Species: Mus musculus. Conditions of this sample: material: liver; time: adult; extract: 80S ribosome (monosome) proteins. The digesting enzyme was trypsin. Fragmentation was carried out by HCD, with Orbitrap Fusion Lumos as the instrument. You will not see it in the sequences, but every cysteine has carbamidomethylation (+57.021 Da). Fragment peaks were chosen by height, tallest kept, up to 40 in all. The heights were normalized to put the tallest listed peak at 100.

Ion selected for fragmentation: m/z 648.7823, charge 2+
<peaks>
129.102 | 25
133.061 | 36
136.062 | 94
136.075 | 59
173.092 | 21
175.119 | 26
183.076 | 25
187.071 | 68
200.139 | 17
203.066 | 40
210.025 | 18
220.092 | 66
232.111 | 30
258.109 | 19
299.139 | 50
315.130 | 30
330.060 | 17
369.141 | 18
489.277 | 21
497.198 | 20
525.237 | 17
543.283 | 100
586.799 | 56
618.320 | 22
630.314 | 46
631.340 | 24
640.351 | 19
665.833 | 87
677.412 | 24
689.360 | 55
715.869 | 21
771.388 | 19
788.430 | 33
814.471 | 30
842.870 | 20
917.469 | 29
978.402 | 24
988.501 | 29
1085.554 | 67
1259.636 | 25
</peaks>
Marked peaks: 133.061 -> y1; 220.092 -> y2; 978.402 -> b7; 203.066 -> y2-17; 299.139 -> a2; 136.075 -> immonium Y
ID: YYNKDM[+15.9949]FVSN
P(correct): 0.90
Mass error: +0.6 ppm
Matched intensity: 19%
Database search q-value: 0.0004
From protein: 11-beta-hydroxysteroid dehydrogenase 1 (Hsd11b1, P50172)
Looks chimeric with: EAGEQVASSPAEVAEKADR [z=3] - 175.119 -> y1; 258.109 -> b3; 489.277 -> y4; 618.320 -> y5; 689.360 -> y6; 788.430 -> y7; 917.469 -> y8; 988.501 -> y9; 1085.554 -> y10